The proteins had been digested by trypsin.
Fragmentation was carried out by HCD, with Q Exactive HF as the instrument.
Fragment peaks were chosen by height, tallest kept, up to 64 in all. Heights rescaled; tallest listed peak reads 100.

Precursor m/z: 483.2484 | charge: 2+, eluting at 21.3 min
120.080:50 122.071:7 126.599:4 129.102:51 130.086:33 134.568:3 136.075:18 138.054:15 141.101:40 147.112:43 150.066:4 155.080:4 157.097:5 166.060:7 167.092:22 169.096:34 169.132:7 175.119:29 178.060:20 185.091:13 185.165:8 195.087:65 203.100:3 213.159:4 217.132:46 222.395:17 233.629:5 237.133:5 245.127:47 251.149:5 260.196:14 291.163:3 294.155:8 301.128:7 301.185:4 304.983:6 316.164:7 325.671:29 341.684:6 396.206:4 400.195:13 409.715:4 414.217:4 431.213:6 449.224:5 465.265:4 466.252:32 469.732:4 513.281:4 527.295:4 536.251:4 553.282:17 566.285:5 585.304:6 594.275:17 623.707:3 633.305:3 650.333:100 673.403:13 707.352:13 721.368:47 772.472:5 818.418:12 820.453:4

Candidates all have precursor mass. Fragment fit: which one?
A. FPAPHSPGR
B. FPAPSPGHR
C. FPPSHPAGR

B
A count of matched b and y ions gives 9 for A, 11 for B and 5 for C.

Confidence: 99%
Marked peaks: immonium F = 120.080; internal-PA-CO = 141.101; internal-PG = 155.080; internal-PS-CO = 157.097; internal-PA = 169.096; y1 = 175.119; internal-PS = 185.091; a2 = 217.132; y4^2 = 233.629; b2 = 245.127; b3 = 316.164; y6^2 = 325.671; y8^2 = 409.715; y4-NH3 = 449.224; y4 = 466.252; y5-NH3 = 536.251; y5 = 553.282; y6-NH3 = 633.305; y6 = 650.333; y7 = 721.368; y8 = 818.418
Likely co-fragmented peptide: GHVHYLIK/2 at m/z 483.78, with y1 = 147.112; b2 = 195.087; y2 = 260.196; b3 = 294.155; b4 = 431.213; b5 = 594.275; y5 = 673.403; y6 = 772.472